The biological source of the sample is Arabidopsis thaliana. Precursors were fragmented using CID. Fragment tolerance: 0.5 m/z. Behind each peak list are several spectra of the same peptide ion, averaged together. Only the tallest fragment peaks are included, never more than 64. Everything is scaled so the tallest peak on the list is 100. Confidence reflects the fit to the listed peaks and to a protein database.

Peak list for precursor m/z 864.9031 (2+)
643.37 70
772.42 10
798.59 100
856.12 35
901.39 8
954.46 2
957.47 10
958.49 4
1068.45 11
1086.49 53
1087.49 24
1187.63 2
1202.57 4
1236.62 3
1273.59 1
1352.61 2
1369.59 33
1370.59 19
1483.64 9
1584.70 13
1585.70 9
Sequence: (itraq4)-TNPADEEC(cam)K(itraq4)VYD
Match confidence: 0.99
Alternatives: none
Modified residues: an iTRAQ 4-plex tag on the N-terminus, carbamidomethylation on C8 and an iTRAQ 4-plex tag on K9; Molecular formula: C67[13C]6H113N17[15N]2O27S; Calculated monoisotopic mass: 1727.7916 Da; Share of listed intensity explained: 92%; Organism: Arabidopsis thaliana
Labelled peaks:
798.59	b11++
643.37	b5+
1086.49	y7+
856.12	p-H2O++
1369.59	y10+
1087.49	y7+ isotope
1370.59	y10+ isotope
1068.45	y7-H2O+
772.42	b6+
957.47	y6+
1483.64	y11+
901.39	b7+
958.49	y6+ isotope
1352.61	y10-NH3+